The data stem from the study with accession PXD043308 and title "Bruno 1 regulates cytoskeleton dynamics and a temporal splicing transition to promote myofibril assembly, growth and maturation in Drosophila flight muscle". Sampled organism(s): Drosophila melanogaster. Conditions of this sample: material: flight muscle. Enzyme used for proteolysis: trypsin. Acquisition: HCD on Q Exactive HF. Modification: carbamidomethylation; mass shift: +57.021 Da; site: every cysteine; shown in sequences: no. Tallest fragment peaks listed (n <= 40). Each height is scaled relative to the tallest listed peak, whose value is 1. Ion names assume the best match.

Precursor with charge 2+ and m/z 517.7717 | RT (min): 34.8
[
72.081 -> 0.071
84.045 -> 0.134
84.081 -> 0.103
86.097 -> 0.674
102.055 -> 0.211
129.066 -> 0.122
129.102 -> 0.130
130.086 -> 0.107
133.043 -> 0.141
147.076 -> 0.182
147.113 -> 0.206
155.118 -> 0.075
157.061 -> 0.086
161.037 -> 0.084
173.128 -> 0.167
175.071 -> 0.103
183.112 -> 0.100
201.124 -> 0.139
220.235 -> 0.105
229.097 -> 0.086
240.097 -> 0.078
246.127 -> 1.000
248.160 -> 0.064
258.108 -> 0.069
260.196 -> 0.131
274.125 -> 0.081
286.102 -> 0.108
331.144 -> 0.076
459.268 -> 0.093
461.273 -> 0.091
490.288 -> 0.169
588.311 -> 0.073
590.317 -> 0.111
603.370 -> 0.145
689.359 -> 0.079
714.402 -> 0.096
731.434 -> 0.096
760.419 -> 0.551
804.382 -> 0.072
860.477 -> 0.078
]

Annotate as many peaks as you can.
ion	m/z
y1	147.113
y2	260.196
y4	490.288
y5	603.370
y6	731.434
y7	860.477
b2	175.071
y1-H2O	129.102
y1-NH3	130.086
y6-NH3	714.402
b2-H2O	157.061
b3-H2O	286.102
a2	147.076
imm(E-H2O)	84.045
imm(K-NH3)	84.081
imm(L/I)	86.097
imm(E)	102.055

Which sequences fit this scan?
SSEQLTEIK
Match confidence: secure
Probable co-eluting peptide: LDDTELNGR [z=2] - y4 459.268, y5 588.311, y6 689.359, y7 804.382